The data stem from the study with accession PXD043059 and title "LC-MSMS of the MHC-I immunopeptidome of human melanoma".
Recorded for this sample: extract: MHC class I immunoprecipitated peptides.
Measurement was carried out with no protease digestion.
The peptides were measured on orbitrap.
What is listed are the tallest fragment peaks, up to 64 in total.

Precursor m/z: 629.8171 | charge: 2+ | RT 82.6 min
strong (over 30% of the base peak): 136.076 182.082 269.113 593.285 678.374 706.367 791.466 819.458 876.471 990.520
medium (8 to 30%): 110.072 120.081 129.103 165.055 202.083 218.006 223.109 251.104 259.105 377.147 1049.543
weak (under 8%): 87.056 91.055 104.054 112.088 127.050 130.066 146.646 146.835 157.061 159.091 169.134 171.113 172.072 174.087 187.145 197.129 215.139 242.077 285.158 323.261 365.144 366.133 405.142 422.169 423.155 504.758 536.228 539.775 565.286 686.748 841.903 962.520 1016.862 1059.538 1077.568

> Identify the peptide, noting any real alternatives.
RSWYILGNSY (prob. 0.99)

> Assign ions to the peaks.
{"y1": 182.082, "y2": 269.113, "b4": 593.285, "b5": 706.367, "b6": 819.458, "b7": 876.471, "b8": 990.520, "b9": 1077.568, "y2-H2O": 251.104, "y3-H2O": 365.144, "y3-NH3": 366.133, "y4-H2O": 422.169, "y4-NH3": 423.155, "y5-NH3": 536.228, "b9-H2O": 1059.538, "a4": 565.286, "a5": 678.374, "a8": 962.520, "int(LG)": 171.113, "int(GN)": 172.072, "int(NS-CO)": 174.087, "int(NS)": 202.083, "int(GNS)": 259.105, "int(LGN)": 285.158, "N immonium": 87.056, "R-NH3 immonium": 112.088, "Y immonium": 136.076, "W immonium": 159.091}

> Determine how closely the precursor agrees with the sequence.
Compared with the calculated m/z (629.8144), the error amounts to +4.3 ppm.

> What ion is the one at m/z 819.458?
The annotation at m/z 819.458 is b6, which stands for the first 6 residues (RSWYIL), charge 1+.

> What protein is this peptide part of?
Tetratricopeptide repeat protein 5 (TTC5, Q8N0Z6), residues 180 to 189.

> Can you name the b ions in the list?
b4, b5, b6, b7, b8 and b9.